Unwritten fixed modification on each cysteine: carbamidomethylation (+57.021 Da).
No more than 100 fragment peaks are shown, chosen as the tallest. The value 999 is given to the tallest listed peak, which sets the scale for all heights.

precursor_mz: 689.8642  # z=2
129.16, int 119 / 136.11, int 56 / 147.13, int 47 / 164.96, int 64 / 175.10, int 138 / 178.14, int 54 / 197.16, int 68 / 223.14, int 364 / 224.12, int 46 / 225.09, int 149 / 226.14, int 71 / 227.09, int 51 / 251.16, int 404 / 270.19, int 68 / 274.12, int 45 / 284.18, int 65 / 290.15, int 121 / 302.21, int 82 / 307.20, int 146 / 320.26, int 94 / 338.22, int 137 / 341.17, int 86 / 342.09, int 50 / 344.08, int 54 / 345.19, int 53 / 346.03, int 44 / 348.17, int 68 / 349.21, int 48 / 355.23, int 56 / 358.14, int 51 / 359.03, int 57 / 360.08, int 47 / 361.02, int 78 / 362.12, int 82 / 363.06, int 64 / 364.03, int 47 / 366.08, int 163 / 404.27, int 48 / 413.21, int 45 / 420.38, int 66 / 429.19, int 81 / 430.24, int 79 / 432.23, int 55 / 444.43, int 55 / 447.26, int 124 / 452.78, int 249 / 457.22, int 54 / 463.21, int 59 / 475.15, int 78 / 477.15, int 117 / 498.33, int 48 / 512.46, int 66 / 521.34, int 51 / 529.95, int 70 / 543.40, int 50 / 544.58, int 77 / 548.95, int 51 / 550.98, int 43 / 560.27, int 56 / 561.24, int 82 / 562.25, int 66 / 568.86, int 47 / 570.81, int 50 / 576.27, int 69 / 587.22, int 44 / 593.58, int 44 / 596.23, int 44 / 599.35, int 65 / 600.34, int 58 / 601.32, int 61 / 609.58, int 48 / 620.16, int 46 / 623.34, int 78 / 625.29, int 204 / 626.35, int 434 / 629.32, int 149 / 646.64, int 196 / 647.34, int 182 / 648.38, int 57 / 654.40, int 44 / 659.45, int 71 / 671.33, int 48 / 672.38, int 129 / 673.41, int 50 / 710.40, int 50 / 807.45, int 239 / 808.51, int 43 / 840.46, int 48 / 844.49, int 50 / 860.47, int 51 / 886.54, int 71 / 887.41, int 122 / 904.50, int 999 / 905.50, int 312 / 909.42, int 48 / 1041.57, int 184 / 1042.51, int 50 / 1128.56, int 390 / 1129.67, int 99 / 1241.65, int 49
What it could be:
1) HLSHPPSFTTVR - 99%
PTMs: none
Calculated monoisotopic mass: 1377.7153 Da
Precursor mass error: -1.1 ppm
Matched intensity: 41%
Bond coverage: 9 of 11
Precursor neutral mass: 1377.714 Da
Peak assignments: [(175.10, "y1"), (274.12, "y2"), (623.34, "y5"), (710.40, "y6"), (807.45, "y7"), (404.27, "y7^2"), (904.50, "y8"), (1041.57, "y9"), (521.34, "y9^2"), (1128.56, "y10"), (1241.65, "y11"), (251.16, "b2"), (338.22, "b3"), (886.54, "y8-H2O"), (887.41, "y8-NH3"), (320.26, "b3-H2O"), (457.22, "b4-H2O"), (223.14, "a2"), (447.26, "a4"), (808.51, "y7+i"), (905.50, "y8+i"), (1042.51, "y9+i"), (1129.67, "y10+i")]

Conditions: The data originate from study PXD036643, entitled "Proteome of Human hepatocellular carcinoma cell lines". Derived from Homo sapiens. Experimental condition: run type: fraction series; strain: HCCLM3; material: cultured cells; health: hepatocellular carcinoma; medium: DMEM with 10% fetal bovine serum; extract: whole-cell lysate tryptic peptides, high-pH reversed-phase fractionated; fraction: 5. The protease used was trypsin. Instrument: Q Exactive HF (fragmentation by HCD). Low-resolution MS/MS; allow 0.5 m/z on fragment masses.